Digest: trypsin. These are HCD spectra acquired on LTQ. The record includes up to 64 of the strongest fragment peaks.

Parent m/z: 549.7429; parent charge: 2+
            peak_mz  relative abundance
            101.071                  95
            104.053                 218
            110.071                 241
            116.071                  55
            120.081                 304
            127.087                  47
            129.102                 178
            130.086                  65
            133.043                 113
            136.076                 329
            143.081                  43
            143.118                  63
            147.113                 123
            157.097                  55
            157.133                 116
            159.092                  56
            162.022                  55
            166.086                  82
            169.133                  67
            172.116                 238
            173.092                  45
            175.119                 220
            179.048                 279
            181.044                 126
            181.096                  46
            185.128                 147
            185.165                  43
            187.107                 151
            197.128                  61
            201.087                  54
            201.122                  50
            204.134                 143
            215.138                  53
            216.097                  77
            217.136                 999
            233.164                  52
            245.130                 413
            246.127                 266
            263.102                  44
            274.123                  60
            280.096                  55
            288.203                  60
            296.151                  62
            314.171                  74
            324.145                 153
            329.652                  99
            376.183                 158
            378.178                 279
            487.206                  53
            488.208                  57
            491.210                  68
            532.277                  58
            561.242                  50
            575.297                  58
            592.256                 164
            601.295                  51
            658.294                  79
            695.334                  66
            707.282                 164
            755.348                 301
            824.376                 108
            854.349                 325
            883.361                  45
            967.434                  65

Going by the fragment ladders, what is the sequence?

The neutral mass of the precursor (m/z 549.7429, 2+) is 1097.471 Da.

y series from the C-terminal end, starting value H2O + H+ (19.018):
y1 147.113: +128.095 = K
y2 204.134: +57.021 = G
y4 376.183: +172.049 = a gap (could be D + G, in either order)
y5 491.210: +115.027 = D
y6 592.256: +101.046 = T
y7 707.282: +115.026 = D
y8 854.349: +147.067 = F
y9 967.434: +113.085 = L/I
End of the y ladder to MH+: 131.04 = M

Combined: MLFDTD[172.049]GK. These steps give only the mass of each gap. Any L could be I.

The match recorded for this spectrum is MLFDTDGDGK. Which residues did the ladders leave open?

172.049: GD, 172.048 by calculation
Its calculated mass is 1097.470 Da, and the precursor gives 1097.471.

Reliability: confident
Labelled peaks: 147.113 [y1], 204.134 [y2], 376.183 [y4], 491.210 [y5], 592.256 [y6], 707.282 [y7], 854.349 [y8], 967.434 [y9], 245.130 [b2], 129.102 [y1-H2O], 130.086 [y1-NH3], 187.107 [y2-NH3], 217.136 [a2], 104.053 [immonium M], 120.081 [immonium F]